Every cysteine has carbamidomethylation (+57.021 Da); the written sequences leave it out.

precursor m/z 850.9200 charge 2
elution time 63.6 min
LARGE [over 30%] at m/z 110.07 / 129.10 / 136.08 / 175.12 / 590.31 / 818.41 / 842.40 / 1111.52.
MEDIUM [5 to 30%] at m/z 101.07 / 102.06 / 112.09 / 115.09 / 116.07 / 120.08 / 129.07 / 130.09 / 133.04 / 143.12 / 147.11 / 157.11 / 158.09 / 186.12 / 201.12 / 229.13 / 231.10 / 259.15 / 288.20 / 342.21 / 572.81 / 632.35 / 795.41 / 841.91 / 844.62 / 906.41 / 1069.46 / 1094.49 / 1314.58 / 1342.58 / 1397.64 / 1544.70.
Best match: RFGASLYGGSDCALAR - 90%
Modified residues: only the fixed ones
Formula: C72H113N23O23S
Calculated mass: 1699.8100 Da
Error: +9.1 ppm
Explained intensity: 66%
Protein: Docking protein 2 (DOK2, O60496)
Protein positions: 25-40
Protein's organism: Homo sapiens
Order not fixed by the main ion series: G3-L6, G8-D11, C12-A13, L14-A15
Peaks accounted for:
internal GA-CO	101.07
immonium R-NH3	112.09
immonium F	120.08
internal GA	129.07
immonium C(cam)	133.04
immonium Y	136.08
y1-H2O	157.11
y1-NH3	158.09
y1	175.12
internal SL	201.12
y2-NH3	229.13
y3-NH3	342.21
y5	590.31
b6	632.35
b7	795.41
precursor-H2O 2+	841.91
precursor-NH3 2+	842.40
y9	906.41
y10	1069.46
b11-NH3	1094.49
b11	1111.52
a13	1314.58
b13	1342.58
y14	1397.64
y15	1544.70

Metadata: Organism(s): Homo sapiens. Conditions of this sample: material: peripheral blood mononuclear cells; treatment: inflammatory stimulation plus dexamethasone; extract: cytoplasmic proteins. Protease used: trypsin. Precursors were fragmented using HCD.